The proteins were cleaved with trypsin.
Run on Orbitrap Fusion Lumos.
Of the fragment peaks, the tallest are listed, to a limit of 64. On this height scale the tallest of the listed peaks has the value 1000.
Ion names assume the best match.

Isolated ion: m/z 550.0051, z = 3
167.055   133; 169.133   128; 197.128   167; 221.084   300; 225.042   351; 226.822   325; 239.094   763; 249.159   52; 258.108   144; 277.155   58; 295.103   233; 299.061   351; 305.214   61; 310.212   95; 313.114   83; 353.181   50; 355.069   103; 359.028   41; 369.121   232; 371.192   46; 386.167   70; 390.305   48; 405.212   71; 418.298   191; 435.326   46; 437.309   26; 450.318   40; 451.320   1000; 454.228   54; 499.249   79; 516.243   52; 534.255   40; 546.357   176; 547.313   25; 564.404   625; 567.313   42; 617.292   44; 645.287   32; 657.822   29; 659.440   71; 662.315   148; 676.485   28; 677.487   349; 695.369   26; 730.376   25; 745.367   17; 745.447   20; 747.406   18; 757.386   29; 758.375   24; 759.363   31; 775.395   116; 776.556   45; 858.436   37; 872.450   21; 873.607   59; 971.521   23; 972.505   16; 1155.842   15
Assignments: 451.320 y_1, 564.404 y_2, 677.487 y_3, 776.556 y_4, 873.607 y_5, 437.309 y_5++, 258.108 b_3, 386.167 b_4, 499.249 b_5, 662.315 b_6, 775.395 b_7, 872.450 b_8, 971.521 b_9, 645.287 b_6-NH3, 757.386 b_7-H2O, 758.375 b_7-NH3, 747.406 a_7, 310.212 int. IPV, 353.181 int. EQI-H2O, 371.192 int. EQI, 405.212 int. QIY, 534.255 int. EQIY, 305.214 whole tag
Rank 1: GAEQIYIPVLIK[TMTpro]
Assignment confidence: very high
Modifications: a TMTpro tag on K12 | Formula: C72[13C]7H131N15[15N]2O20 | Calculated mass: 1646.9932 Da | Matched intensity: 42% | Bonds covered: 9 of 11 | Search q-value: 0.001 | Measured neutral mass: 1646.993 Da | Stretches of unproven order: G1-E3